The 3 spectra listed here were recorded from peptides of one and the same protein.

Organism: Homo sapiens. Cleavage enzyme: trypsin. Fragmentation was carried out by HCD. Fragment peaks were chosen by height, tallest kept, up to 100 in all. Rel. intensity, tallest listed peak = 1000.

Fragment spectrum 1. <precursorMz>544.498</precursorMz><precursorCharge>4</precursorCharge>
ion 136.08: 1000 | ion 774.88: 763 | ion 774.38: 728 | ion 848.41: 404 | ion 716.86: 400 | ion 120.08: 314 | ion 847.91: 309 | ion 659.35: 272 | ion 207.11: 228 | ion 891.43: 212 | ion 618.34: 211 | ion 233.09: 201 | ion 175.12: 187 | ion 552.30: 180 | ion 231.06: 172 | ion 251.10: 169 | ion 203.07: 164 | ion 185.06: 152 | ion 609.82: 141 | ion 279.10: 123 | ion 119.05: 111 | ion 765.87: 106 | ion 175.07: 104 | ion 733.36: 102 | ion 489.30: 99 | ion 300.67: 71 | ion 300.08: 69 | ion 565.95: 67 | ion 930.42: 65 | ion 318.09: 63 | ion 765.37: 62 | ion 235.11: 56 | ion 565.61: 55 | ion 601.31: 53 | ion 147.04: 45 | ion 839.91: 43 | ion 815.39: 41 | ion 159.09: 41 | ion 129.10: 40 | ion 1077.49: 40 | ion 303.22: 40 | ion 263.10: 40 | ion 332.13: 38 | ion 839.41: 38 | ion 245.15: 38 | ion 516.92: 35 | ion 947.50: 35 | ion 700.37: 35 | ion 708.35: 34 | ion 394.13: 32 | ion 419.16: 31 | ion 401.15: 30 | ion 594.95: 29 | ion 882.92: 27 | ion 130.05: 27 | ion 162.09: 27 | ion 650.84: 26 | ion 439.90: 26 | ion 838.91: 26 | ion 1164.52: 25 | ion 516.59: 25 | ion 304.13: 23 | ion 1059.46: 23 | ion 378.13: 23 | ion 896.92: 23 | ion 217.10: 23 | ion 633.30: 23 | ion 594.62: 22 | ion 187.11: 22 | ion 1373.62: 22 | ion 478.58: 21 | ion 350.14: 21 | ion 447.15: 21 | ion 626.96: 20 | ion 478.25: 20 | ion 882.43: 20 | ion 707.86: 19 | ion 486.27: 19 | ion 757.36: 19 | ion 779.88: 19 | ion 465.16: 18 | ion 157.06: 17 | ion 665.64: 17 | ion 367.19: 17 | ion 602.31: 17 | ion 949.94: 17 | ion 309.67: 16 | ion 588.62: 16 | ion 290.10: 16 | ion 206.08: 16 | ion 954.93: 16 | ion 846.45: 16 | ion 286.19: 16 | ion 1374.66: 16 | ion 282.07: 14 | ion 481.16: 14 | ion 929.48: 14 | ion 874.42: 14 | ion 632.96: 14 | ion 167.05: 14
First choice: YDDSFDDVDRTLDEWKR
Estimated confidence: 99%
Assigned peaks:
| m/z | ion |
|---|---|
| 175.12 | y1 +R |
| 303.22 | y2 +K |
| 489.30 | y3 +W |
| 245.15 | y3++ |
| 618.34 | y4 +E |
| 309.67 | y4++ |
| 733.36 | y5 +D |
| 367.19 | y5++ |
| 846.45 | y6 +L |
| 947.50 | y7 +T |
| 552.30 | y8++ +R |
| 609.82 | y9++ +D |
| 659.35 | y10++ +V |
| 439.90 | y10+++ |
| 716.86 | y11++ +D |
| 478.25 | y11+++ |
| 774.38 | y12++ +D |
| 516.59 | y12+++ |
| 847.91 | y13++ +F |
| 565.61 | y13+++ |
| 891.43 | y14++ +S |
| 594.62 | y14+++ |
| 632.96 | y15+++ +D |
| 279.10 | b2 +YD |
| 394.13 | b3 +D |
| 481.16 | b4 +S |
| 286.19 | y2-NH3 |
| 601.31 | y4-NH3 |
| 300.67 | y4-H2O++ |
| 929.48 | y7-H2O |
| 650.84 | y10-NH3++ |
| 707.86 | y11-H2O++ |
| 708.35 | y11-NH3++ |
| 765.37 | y12-H2O++ |
| 765.87 | y12-NH3++ |
| 838.91 | y13-H2O++ |
| 882.43 | y14-H2O++ |
| 882.92 | y14-NH3++ |
| 251.10 | a2 |
| 175.07 | int. DS-CO |
| 185.06 | int. DS-H2O |
| 203.07 | int. DS |
| 207.11 | int. SF-CO |
| 217.10 | int. SF-H2O |
| 231.06 | int. DD |
| 235.11 | int. SF |
| 263.10 | int. FD |
| 300.08 | int. DDS-H2O |
| 318.09 | int. DDS |
| 332.13 | int. DSF-H2O |
| 350.14 | int. DSF |
| 378.13 | int. FDD |
| 465.16 | int. DDSF |
| 120.08 | imm. F |
| 136.08 | imm. Y |
| 159.09 | imm. W |
| 478.58 | y11+++ 13C |
| 516.92 | y12+++ 13C |
| 565.95 | y13+++ 13C |
| 594.95 | y14+++ 13C |
| 633.30 | y15+++ 13C |
| 774.88 | y12++ 13C |
| 839.41 | y13-H2O++ 13C |
| 839.91 | y13-H2O++ 13C2 |
| 848.41 | y13++ 13C |

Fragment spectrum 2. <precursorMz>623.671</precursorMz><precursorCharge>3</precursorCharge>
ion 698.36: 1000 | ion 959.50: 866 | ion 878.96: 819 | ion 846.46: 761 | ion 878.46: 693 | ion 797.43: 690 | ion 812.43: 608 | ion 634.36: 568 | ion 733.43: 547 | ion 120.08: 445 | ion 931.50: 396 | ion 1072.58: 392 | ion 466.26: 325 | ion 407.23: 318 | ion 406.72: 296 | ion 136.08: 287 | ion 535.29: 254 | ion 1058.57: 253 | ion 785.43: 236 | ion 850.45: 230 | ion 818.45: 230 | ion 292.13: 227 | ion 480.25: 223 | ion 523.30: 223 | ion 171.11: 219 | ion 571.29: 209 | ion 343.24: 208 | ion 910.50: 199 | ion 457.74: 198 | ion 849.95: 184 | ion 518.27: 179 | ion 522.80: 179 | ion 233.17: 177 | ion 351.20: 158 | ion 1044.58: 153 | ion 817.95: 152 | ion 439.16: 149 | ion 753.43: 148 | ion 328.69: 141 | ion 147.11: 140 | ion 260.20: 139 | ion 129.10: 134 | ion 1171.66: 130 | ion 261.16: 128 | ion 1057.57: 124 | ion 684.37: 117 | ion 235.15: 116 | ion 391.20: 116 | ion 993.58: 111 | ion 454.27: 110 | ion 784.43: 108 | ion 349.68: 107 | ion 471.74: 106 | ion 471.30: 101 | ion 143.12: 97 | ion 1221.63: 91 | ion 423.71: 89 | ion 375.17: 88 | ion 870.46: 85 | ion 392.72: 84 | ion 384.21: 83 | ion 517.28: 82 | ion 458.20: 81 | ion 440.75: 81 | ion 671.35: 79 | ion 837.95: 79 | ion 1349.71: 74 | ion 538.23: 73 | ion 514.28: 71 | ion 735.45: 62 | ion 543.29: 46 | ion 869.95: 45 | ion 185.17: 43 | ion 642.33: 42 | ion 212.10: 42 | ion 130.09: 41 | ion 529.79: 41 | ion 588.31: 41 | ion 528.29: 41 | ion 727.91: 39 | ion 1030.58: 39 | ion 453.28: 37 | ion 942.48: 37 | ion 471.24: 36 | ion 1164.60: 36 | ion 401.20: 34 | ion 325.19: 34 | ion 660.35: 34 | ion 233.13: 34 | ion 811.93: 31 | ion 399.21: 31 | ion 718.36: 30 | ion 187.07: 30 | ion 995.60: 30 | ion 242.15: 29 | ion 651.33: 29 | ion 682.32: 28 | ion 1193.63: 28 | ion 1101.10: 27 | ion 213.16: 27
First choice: LGEDRIQFLVYQM(+15.99)LK
Estimated confidence: 99%
Assigned peaks:
| m/z | ion |
|---|---|
| 147.11 | y1 +K |
| 260.20 | y2 +L |
| 407.23 | y3 +M(+15.99) |
| 535.29 | y4 +Q |
| 698.36 | y5 +Y |
| 349.68 | y5++ |
| 797.43 | y6 +V |
| 399.21 | y6++ |
| 910.50 | y7 +L |
| 1057.57 | y8 +F |
| 727.91 | y11++ +RIQ |
| 785.43 | y12++ +D |
| 849.95 | y13++ +E |
| 878.46 | y14++ +G |
| 171.11 | b2 +LG |
| 571.29 | b5 +EDR |
| 684.37 | b6 +I |
| 812.43 | b7 +Q |
| 406.72 | b7++ |
| 959.50 | b8 +F |
| 480.25 | b8++ |
| 1072.58 | b9 +L |
| 1171.66 | b10 +V |
| 129.10 | y1-H2O |
| 130.09 | y1-NH3 |
| 343.24 | y3-CH4SO |
| 471.30 | y4-CH4SO |
| 517.28 | y4-H2O |
| 518.27 | y4-NH3 |
| 634.36 | y5-CH4SO |
| 733.43 | y6-CH4SO |
| 993.58 | y8-CH4SO |
| 753.43 | y12-CH4SO++ |
| 817.95 | y13-CH4SO++ |
| 846.46 | y14-CH4SO++ |
| 869.95 | y14-NH3++ |
| 942.48 | b8-NH3 |
| 471.74 | b8-NH3++ |
| 143.12 | a2 |
| 543.29 | a5 |
| 784.43 | a7 |
| 931.50 | a8 |
| 185.17 | int. LV-CO |
| 187.07 | int. GE |
| 213.16 | int. LV |
| 233.17 | int. FL-CO |
| 242.15 | int. IQ |
| 261.16 | int. FL |
| 292.13 | int. YQ |
| 391.20 | int. VYQ |
| 439.16 | int. YQM(+15.99) |
| 538.23 | int. VYQM(+15.99) |
| 120.08 | imm. F |
| 136.08 | imm. Y |
| 818.45 | y13-CH4SO++ 13C |
| 850.45 | y13++ 13C |
| 870.46 | y14-NH3++ 13C |
| 878.96 | y14++ 13C |

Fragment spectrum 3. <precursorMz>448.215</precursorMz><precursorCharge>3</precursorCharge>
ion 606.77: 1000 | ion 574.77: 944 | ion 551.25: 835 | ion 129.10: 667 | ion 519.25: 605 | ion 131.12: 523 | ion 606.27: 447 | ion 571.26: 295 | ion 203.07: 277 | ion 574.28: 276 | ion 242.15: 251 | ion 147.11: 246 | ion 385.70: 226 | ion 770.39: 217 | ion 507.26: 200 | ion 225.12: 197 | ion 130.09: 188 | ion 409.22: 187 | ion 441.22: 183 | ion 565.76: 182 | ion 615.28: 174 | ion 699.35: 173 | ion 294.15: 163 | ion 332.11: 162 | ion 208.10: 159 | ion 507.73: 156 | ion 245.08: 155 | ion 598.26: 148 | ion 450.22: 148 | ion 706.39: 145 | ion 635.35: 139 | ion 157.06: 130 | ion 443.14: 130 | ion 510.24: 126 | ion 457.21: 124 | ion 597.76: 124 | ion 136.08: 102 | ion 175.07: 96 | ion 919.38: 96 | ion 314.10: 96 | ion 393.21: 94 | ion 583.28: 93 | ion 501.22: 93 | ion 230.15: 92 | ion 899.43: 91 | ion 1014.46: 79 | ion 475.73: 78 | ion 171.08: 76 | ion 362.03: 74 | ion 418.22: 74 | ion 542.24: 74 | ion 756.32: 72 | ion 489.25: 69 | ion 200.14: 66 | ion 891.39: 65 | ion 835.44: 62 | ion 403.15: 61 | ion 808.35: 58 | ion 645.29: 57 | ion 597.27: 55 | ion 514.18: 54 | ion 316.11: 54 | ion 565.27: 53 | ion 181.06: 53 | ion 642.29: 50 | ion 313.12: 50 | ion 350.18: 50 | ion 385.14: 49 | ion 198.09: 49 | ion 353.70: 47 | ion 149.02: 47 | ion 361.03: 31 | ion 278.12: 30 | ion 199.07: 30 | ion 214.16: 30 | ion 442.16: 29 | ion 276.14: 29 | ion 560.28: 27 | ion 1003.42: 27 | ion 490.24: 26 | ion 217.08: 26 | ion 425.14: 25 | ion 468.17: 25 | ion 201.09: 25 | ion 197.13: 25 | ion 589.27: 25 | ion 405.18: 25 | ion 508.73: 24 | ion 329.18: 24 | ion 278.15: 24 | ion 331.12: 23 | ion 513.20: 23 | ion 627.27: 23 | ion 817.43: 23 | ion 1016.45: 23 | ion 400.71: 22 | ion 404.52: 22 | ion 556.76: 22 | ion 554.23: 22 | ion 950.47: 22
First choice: LQSDEAKNYM(+15.99)K
Estimated confidence: 99%
Assigned peaks:
| m/z | ion |
|---|---|
| 147.11 | y1 +K |
| 294.15 | y2 +M(+15.99) |
| 457.21 | y3 +Y |
| 571.26 | y4 +N |
| 699.35 | y5 +K |
| 350.18 | y5++ |
| 770.39 | y6 +A |
| 385.70 | y6++ |
| 899.43 | y7 +E |
| 450.22 | y7++ |
| 1014.46 | y8 +D |
| 507.73 | y8++ |
| 551.25 | y9++ +S |
| 615.28 | y10++ +Q |
| 242.15 | b2 +LQ |
| 329.18 | b3 +S |
| 129.10 | y1-H2O |
| 130.09 | y1-NH3 |
| 230.15 | y2-CH4SO |
| 276.14 | y2-H2O |
| 393.21 | y3-CH4SO |
| 507.26 | y4-CH4SO |
| 554.23 | y4-NH3 |
| 635.35 | y5-CH4SO |
| 706.39 | y6-CH4SO |
| 353.70 | y6-CH4SO++ |
| 835.44 | y7-CH4SO |
| 418.22 | y7-CH4SO++ |
| 441.22 | y7-H2O++ |
| 950.47 | y8-CH4SO |
| 475.73 | y8-CH4SO++ |
| 519.25 | y9-CH4SO++ |
| 542.24 | y9-H2O++ |
| 583.28 | y10-CH4SO++ |
| 606.27 | y10-H2O++ |
| 606.77 | y10-NH3++ |
| 225.12 | b2-NH3 |
| 627.27 | b6-NH3 |
| 214.16 | a2 |
| 175.07 | int. SD-CO |
| 200.14 | int. AK |
| 201.09 | int. EA |
| 203.07 | int. SD |
| 217.08 | int. DE-CO |
| 245.08 | int. DE |
| 278.12 | int. NY |
| 313.12 | int. QSD-H2O |
| 314.10 | int. SDE-H2O |
| 316.11 | int. DEA |
| 331.12 | int. QSD |
| 332.11 | int. SDE |
| 403.15 | int. SDEA |
| 136.08 | imm. Y |

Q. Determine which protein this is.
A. Mitogen-activated protein kinase 12 (MAPK12, P53778).

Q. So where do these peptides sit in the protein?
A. LGEDRIQFLVYQMLK (125-139), LQSDEAKNYMK (253-263), YDDSFDDVDRTLDEWKR (326-342).

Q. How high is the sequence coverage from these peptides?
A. Coverage: 43 of 367 residues, 12%.